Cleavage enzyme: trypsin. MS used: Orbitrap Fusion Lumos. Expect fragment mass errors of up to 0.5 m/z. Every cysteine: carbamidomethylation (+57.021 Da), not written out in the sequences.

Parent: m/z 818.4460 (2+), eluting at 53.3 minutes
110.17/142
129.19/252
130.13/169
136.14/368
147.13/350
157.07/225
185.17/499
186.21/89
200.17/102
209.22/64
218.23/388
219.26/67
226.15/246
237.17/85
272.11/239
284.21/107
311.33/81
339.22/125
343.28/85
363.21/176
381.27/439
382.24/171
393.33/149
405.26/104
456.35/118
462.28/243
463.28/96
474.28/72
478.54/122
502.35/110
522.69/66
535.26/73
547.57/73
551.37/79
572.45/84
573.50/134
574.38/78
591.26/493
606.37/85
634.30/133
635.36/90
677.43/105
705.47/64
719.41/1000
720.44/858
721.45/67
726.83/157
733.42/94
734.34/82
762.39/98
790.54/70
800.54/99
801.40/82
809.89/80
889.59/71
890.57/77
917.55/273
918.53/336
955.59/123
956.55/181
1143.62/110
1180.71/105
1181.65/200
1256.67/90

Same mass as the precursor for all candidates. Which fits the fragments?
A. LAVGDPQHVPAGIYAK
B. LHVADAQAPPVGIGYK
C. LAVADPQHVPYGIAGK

A, LAVGDPQHVPAGIYAK. b and y ions that find a matching peak: 15 for A, 4 for B and 7 for C.

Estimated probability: 0.99
Fragment annotation: y7 at 719.41, b2 at 185.17, y11++ at 591.26, y3 at 381.27, y2 at 218.23, imm Y at 136.14, y1 at 147.13, b9 at 917.55, y1-H2O at 129.19, a2 at 157.07, y3-H2O at 363.21, imm H at 110.17, y9 at 955.59, y9++ at 478.54, b5 at 456.35, b3 at 284.21, y11 at 1180.71, y2-H2O at 200.17, b8-H2O or y8-H2O at 800.54, y5 at 551.37, b6-H2O at 535.26, a9 at 889.59, a8 at 790.54